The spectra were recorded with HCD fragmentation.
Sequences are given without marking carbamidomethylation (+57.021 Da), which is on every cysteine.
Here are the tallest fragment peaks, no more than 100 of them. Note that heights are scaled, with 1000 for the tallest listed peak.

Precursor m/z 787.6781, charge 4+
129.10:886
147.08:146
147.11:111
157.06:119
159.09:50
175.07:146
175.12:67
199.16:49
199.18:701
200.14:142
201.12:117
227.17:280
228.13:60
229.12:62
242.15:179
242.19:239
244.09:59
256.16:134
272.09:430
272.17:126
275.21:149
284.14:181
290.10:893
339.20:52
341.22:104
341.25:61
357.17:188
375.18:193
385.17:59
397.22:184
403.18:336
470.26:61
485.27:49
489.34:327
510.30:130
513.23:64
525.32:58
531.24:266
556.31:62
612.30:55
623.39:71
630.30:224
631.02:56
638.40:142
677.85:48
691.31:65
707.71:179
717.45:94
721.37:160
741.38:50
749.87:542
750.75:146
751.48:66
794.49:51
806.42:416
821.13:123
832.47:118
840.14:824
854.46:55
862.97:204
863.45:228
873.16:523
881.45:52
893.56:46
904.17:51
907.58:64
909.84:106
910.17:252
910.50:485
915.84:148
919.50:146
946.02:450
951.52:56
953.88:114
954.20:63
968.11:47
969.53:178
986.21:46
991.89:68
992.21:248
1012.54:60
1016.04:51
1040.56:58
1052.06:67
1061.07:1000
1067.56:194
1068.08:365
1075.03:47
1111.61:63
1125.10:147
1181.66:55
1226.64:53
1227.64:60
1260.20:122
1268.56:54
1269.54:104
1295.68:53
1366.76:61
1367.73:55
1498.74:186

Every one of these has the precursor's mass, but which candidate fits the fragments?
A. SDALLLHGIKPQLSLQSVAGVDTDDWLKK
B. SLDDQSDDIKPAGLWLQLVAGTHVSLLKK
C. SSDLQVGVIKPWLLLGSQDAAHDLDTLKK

Option C. How many b and y ions match? 3 for A, 3 for B and 33 for C.

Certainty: 0.99
Assigned peaks:
y1-H2O 129.10
a2 147.08
y1 147.11
b2-H2O 157.06
imm W 159.09
b2 175.07
int LL-CO 199.18
int QV-CO 200.14
int DL-CO 201.12
int LL 227.17
int QV 228.13
int DL 229.12
int LQ 242.15
int IK 242.19
int QD 244.09
int VGV 256.16
b3-H2O 272.09
y2 275.21
int PW 284.14
b3 290.10
int LQV 341.22
int VIK 341.25
int DLQ 357.17
a4 375.18
b4-H2O 385.17
int PWL 397.22
b4 403.18
y8(2+) 485.27
y4 489.34
int PWLL 510.30
b5-H2O 513.23
int IKPW 525.32
b5 531.24
y10(2+) 556.31
b6-H2O 612.30
int PWLLL 623.39
b6 630.30
y12(2+) 677.85
y19(3+) 707.71
y6 717.45
y13(2+) 721.37
y14(2+) 749.87
y15(2+) 806.42
y22(3+) 821.13
y7 832.47
y23(3+) 840.14
y16(2+) 862.97
y24(3+) 873.16
y17-H2O(2+) 910.50
y25(3+) 915.84
y17(2+) 919.50
y8-H2O 951.52
y8 969.53
y27(3+) 991.89
y18(2+) 1012.54
y9 1040.56
y19-H2O(2+) 1052.06
y19(2+) 1061.07
y10 1111.61
y20(2+) 1125.10
y21(2+) 1181.66
y11 1226.64
y11 isotope 1227.64
y14 1498.74